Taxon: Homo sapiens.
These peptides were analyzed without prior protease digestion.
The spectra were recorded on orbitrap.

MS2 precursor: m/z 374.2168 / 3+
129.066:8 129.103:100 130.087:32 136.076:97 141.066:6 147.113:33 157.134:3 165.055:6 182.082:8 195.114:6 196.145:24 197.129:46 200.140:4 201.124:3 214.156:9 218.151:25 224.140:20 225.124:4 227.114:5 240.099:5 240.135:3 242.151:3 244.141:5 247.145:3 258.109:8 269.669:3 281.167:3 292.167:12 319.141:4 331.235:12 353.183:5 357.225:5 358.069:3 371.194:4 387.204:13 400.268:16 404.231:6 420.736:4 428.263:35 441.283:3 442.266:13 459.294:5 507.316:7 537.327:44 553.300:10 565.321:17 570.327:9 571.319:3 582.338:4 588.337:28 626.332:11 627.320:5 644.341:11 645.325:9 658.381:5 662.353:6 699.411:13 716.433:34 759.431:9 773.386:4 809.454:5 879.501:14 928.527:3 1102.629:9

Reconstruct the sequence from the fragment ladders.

Precursor record: m/z 374.2168 | charge 3+ | neutral mass 1119.629 Da.

Reading the y ions from the C-terminus, with water plus a proton (19.018) as the start:
y1 147.113: +128.095 = K
y2 218.151: +71.038 = A
y3 331.235: +113.084 = L/I
y4 459.294: +128.059 = Q
y5 588.337: +129.043 = E
y6 716.433: +128.096 = K
y7 879.501: +163.068 = Y
Step from the last y ion to MH+: 241.13 = perhaps L/I + Q (order unknown)

b ions read from the N-terminal end; the starting point is a proton (1.007):
b2 242.151: +241.144 = perhaps L/I + Q (order unknown)
b 662.353: +420.202 = an open gap

Putting the steps together: {241.144}YKEQLAK. This is not a full sequence. L stands for leucine or isoleucine, which have the same mass.

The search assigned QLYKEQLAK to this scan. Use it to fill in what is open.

241.144: QL, 241.143 by calculation
Total: 1119.629 Da calculated, 1119.629 Da from the precursor.

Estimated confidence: almost certain
Annotated peaks:
  147.11 y1 +K
  218.15 y2 +A
  331.24 y3 +L
  459.29 y4 +Q
  588.34 y5 +E
  716.43 y6 +K
  879.50 y7 +Y
  242.15 b2 +QL
  662.35 b5 +YKE
  129.10 y1-H2O
  130.09 y1-NH3
  200.14 y2-H2O
  201.12 y2-NH3
  441.28 y4-H2O
  442.27 y4-NH3
  570.33 y5-H2O
  699.41 y6-NH3
  224.14 b2-H2O
  225.12 b2-NH3
  387.20 b3-H2O
  644.34 b5-H2O
  645.33 b5-NH3
  773.39 b6-NH3
  214.16 a2
  240.10 internal EQ-H2O
  258.11 internal EQ
  292.17 internal YK
  353.18 internal EQL-H2O
  371.19 internal EQL
  136.08 imm. Y